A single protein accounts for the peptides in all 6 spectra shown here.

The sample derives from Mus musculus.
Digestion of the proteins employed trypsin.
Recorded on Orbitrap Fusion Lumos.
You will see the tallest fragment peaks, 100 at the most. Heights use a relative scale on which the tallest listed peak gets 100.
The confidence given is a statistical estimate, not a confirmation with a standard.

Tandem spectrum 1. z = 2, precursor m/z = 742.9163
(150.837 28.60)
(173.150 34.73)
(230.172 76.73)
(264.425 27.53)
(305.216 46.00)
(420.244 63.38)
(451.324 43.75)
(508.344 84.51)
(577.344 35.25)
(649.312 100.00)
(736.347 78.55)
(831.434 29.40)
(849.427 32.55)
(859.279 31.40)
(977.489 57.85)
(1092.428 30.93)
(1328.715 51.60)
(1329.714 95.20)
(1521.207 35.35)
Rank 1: [TMTpro]-DNDSLQGK[TMTpro]
Probability correct: 99%
Other possibilities: none
Identified fragments: 451.324 is y1; 508.344 is y2; 420.244 is b1; 649.312 is b3; 736.347 is b4; 849.427 is b5; 977.489 is b6; 305.216 is cleaved tag

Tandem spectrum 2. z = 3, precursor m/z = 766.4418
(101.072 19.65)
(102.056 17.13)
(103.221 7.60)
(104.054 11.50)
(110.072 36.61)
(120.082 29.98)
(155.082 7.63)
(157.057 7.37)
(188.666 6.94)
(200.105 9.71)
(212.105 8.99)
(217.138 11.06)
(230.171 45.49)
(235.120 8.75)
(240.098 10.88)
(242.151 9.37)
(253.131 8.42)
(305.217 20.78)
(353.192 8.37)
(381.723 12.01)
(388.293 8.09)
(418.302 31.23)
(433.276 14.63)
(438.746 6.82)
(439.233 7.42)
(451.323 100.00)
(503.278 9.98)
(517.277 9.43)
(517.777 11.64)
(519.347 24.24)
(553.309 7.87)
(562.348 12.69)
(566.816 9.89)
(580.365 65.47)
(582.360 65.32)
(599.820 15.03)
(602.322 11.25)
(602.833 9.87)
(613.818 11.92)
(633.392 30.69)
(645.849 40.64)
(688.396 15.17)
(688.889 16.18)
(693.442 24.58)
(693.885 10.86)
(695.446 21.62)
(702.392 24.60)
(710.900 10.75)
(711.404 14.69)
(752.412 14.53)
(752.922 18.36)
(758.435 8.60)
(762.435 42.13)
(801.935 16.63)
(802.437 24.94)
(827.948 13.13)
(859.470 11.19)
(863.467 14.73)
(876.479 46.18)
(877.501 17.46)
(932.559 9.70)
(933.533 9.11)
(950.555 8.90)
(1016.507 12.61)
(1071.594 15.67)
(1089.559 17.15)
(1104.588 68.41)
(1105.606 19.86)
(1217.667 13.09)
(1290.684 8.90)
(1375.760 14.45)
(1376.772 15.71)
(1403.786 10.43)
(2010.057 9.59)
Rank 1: [TMTpro]-QWREEVASLQAIMK[TMTpro]
Probability correct: 99%
Other possibilities: none
Identified fragments: 451.323 is y1; 582.360 is y2; 695.446 is y3; 433.276 is b1; 517.277 is b5(2+); 566.816 is b6(2+); 602.322 is b7(2+); 1290.684 is b8; 645.849 is b8(2+); 1403.786 is b9; 702.392 is b9(2+); 801.935 is b11(2+); 877.501 is y5-NH3; 1376.772 is y10-NH3; 688.396 is y10-H2O(2+); 688.889 is y10-NH3(2+); 752.922 is y11-H2O(2+); 758.435 is b3-NH3; 1016.507 is b5-NH3; 693.885 is b9-NH3(2+); 101.072 is imm Q; 102.056 is imm E; 104.054 is imm M; 305.217 is cleaved tag; 517.777 is b5(2+)+i; 802.437 is b11(2+)+i

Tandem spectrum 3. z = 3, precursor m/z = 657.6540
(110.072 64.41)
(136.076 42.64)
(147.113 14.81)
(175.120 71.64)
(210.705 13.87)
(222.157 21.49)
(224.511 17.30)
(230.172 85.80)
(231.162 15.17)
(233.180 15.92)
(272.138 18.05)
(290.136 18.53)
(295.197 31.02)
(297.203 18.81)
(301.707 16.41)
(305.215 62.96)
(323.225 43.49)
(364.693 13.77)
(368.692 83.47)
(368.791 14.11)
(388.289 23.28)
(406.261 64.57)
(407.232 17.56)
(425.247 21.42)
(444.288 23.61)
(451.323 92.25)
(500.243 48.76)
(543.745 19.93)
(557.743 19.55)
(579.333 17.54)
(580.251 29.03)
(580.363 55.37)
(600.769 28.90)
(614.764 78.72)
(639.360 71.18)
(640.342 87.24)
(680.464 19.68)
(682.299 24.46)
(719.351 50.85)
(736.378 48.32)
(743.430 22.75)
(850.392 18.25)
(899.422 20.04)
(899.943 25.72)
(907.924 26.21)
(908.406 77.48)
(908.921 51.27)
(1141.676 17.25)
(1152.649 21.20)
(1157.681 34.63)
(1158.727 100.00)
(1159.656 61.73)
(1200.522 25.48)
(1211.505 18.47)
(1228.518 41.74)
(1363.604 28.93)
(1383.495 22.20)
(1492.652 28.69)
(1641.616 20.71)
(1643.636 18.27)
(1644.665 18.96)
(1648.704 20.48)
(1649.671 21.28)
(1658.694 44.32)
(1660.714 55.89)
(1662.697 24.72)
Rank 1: [TMTpro]-RC[Carbamidomethyl]DMC[Carbamidomethyl]SNYEK[TMTpro]
Probability correct: 99%
Other possibilities: none
Identified fragments: 451.323 is y1; 580.363 is y2; 743.430 is y3; 231.162 is b1(2+); 736.378 is b3; 368.692 is b3(2+); 557.743 is b6(2+); 1228.518 is b7; 614.764 is b7(2+); 719.351 is b3-NH3; 850.392 is b4-NH3; 1211.505 is b7-NH3; 1200.522 is a7; 136.076 is imm Y; 305.215 is cleaved tag

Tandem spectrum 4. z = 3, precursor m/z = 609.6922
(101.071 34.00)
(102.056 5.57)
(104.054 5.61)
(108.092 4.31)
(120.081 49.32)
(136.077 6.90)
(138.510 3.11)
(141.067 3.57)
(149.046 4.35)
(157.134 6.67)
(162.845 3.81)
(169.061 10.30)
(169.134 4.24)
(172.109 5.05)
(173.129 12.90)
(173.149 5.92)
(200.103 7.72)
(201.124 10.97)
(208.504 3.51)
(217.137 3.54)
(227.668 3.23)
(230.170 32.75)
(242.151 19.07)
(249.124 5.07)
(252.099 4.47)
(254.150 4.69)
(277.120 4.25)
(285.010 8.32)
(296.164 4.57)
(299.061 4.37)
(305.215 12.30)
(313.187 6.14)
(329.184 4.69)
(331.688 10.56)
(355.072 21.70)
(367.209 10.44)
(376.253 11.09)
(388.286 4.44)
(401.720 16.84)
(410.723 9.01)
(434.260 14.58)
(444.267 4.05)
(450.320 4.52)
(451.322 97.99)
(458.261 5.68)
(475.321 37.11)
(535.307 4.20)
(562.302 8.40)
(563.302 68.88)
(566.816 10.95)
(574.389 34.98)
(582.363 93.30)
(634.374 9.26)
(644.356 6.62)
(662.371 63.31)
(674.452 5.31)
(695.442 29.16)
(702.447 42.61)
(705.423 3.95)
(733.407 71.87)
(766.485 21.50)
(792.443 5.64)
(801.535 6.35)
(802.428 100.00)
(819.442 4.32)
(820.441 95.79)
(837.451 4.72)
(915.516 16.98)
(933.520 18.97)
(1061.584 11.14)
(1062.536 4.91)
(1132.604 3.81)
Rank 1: [TMTpro]-EEVASLQAIMK[TMTpro]
Probability correct: 99%
Other possibilities: none
Identified fragments: 451.322 is y1; 582.363 is y2; 695.442 is y3; 766.485 is y4; 434.260 is b1; 563.302 is b2; 662.371 is b3; 733.407 is b4; 820.441 is b5; 933.520 is b6; 1061.584 is b7; 644.356 is b3-H2O; 802.428 is b5-H2O; 915.516 is b6-H2O; 535.307 is a2; 634.374 is a3; 792.443 is a5; 172.109 is internal-QA-CO; 173.129 is internal-SL-CO; 200.103 is internal-QA; 201.124 is internal-SL; 242.151 is internal-LQ; 313.187 is internal-LQA; 329.184 is internal-SLQ; 101.071 is imm Q; 102.056 is imm E; 104.054 is imm M; 305.215 is cleaved tag

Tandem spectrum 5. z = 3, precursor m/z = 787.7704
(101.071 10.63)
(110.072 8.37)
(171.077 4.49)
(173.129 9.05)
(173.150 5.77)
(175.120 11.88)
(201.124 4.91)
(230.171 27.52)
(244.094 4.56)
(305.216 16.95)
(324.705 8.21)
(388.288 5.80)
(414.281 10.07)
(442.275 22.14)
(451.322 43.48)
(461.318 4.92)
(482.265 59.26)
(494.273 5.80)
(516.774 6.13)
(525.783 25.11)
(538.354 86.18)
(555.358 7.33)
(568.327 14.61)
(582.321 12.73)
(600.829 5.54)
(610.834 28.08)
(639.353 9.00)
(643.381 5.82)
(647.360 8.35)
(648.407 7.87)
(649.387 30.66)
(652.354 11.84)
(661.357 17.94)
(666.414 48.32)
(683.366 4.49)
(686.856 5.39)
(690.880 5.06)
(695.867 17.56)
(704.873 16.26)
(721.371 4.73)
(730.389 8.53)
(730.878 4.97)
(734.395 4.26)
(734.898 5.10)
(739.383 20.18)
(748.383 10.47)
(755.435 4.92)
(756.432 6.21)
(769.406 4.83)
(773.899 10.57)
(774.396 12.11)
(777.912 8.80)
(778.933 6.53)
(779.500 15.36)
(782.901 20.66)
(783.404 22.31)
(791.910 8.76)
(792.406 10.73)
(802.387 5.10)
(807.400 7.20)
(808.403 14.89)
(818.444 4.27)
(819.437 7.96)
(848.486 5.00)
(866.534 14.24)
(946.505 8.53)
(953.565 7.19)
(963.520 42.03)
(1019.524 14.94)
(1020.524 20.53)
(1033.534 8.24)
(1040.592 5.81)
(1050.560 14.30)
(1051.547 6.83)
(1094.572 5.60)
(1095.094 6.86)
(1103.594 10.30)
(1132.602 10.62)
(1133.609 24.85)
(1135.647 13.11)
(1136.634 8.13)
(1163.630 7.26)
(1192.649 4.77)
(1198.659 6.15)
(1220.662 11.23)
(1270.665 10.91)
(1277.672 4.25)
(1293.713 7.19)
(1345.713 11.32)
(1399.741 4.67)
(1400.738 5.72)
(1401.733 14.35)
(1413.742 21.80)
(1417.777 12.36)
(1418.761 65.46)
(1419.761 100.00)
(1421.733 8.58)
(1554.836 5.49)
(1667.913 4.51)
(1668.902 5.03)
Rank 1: [TMTpro]-RAQSTDSLGTSSSLQSK[TMTpro]
Probability correct: 99%
Other possibilities: none
Identified fragments: 451.322 is y1; 538.354 is y2; 666.414 is y3; 779.500 is y4; 866.534 is y5; 953.565 is y6; 1040.592 is y7; 1198.659 is y9; 461.318 is b1; 848.486 is b5; 963.520 is b6; 482.265 is b6(2+); 1050.560 is b7; 525.783 is b7(2+); 1163.630 is b8; 582.321 is b8(2+); 1220.662 is b9; 610.834 is b9(2+); 661.357 is b10(2+); 704.873 is b11(2+); 748.383 is b12(2+); 791.910 is b13(2+); 648.407 is y3-H2O; 649.387 is y3-NH3; 324.705 is y3-H2O(2+); 690.880 is y11-H2O(2+); 643.381 is b3-NH3; 946.505 is b6-NH3; 1033.534 is b7-NH3; 516.774 is b7-H2O(2+); 652.354 is b10-H2O(2+); 695.867 is b11-H2O(2+); 739.383 is b12-H2O(2+); 782.901 is b13-H2O(2+); 783.404 is b13-NH3(2+); 1135.647 is a8; 173.129 is internal-SL-CO; 201.124 is internal-SL; 101.071 is imm Q; 305.216 is cleaved tag; 792.406 is b13(2+)+i

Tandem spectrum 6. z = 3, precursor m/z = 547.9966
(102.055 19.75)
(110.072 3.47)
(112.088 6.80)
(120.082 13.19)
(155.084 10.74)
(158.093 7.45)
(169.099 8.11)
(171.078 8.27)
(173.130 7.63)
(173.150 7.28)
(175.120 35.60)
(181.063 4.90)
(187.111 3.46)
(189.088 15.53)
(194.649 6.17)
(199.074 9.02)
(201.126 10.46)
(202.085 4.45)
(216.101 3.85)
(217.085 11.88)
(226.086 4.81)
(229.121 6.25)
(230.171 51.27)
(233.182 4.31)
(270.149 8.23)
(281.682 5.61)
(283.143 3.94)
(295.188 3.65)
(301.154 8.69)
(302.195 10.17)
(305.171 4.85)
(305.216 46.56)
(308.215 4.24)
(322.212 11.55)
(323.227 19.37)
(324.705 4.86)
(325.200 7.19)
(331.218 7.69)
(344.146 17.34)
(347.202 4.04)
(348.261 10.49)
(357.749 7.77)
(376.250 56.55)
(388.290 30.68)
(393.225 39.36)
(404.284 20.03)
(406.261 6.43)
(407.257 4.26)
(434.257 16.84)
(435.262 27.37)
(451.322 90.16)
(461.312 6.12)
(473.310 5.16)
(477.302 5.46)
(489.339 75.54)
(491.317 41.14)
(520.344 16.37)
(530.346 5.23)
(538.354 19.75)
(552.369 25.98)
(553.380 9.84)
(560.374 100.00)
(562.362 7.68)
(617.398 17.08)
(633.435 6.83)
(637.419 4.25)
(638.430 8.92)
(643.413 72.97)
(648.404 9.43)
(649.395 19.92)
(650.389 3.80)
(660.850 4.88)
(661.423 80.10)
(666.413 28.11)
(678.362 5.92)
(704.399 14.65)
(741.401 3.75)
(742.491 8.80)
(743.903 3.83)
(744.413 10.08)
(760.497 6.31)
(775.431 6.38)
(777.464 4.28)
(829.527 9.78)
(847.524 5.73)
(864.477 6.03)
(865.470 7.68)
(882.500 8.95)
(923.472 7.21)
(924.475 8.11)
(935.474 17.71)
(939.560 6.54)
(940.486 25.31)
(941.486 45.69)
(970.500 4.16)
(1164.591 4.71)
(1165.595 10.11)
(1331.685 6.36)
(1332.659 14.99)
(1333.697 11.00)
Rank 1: [TMTpro]-AIATVSENTK[TMTpro]
Probability correct: 99%
Other possibilities: none
Identified fragments: 451.322 is y1; 552.369 is y2; 666.413 is y3; 376.250 is b1; 489.339 is b2; 560.374 is b3; 661.423 is b4; 760.497 is b5; 847.524 is b6; 648.404 is y3-H2O; 324.705 is y3-H2O(2+); 325.200 is y3-NH3(2+); 864.477 is y5-H2O; 865.470 is y5-NH3; 643.413 is b4-H2O; 348.261 is a1; 102.055 is imm E; 305.216 is cleaved tag

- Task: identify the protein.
  Rab GTPase-binding effector protein 1 (Rabep1, O35551).

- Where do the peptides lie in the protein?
  AIATVSENTK (90-99), QWREEVASLQAIMK (109-122), EEVASLQAIMK (112-122), RAQSTDSLGTSSSLQSK (404-420), RCDMCSNYEK (532-541), DNDSLQGK (648-655).

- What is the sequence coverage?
  7% (59 of 862 residues).